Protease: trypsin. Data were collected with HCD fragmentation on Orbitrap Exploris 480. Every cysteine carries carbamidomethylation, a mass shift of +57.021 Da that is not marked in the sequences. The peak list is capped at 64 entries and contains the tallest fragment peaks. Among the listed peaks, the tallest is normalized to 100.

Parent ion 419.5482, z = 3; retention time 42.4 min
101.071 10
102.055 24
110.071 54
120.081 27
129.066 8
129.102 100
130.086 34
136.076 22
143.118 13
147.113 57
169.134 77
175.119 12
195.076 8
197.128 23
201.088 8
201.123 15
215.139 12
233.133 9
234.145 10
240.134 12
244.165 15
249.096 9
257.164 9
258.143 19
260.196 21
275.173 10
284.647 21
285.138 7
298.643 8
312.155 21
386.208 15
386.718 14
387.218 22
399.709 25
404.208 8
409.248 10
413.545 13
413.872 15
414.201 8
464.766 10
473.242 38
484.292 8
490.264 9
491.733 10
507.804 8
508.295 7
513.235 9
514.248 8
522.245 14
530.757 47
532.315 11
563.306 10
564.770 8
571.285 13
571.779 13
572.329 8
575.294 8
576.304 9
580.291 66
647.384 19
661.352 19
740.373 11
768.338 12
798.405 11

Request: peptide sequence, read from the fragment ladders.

For the precursor at m/z 419.5482 in charge state 3+, the neutral mass is 1255.623 Da.

y ions in order from the C-terminus, measured from water plus a proton (19.018):
y1 147.113: +128.095 = K
y2 275.173: +128.060 = Q
y3 404.208: +129.035 = E
y4 532.315: +128.107 = K
y5 661.352: +129.037 = E
y6 798.405: +137.053 = H
Whole peptide (MH+) minus the last y ion: 458.23 = unidentified residues

b-ion ladder, read starting at the N-terminus, from a single proton (1.007):
b2 197.128: +196.121 = perhaps P + V (order unknown)
b3 312.155: +115.027 = D

Between the cleavages of b 312.155 and y 798.405, by the precursor mass: 147.08 = F

That gives <gap 196.121>DFHEKEQK; these steps do not settle the rest.

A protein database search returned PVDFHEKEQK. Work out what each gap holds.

- PV: calculated 196.121, observed 196.121
Whole peptide: calculated 1255.620 Da, measured 1255.623.

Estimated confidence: confident
Peak identities: Imm-Q (101.071); Imm-E (102.055); Imm-H (110.071); Imm-F (120.081); y1-H2O (129.102); y1-NH3 (130.086); y1 (147.113); a2 (169.134); b2 (197.128); y2-NH3 (258.143); y2 (275.173); b5²⁺ (298.643); b3 (312.155); y3-H2O (386.208); y6²⁺ (399.709); y3 (404.208); p-H2O³⁺ (413.545); p-NH3³⁺ (413.872); y7²⁺ (473.242); b8²⁺ (491.733); y8-NH3²⁺ (522.245); y8²⁺ (530.757); y4 (532.315); y9-H2O²⁺ (571.285); y9-NH3²⁺ (571.779); y9²⁺ (580.291); y5 (661.352); y6 (798.405)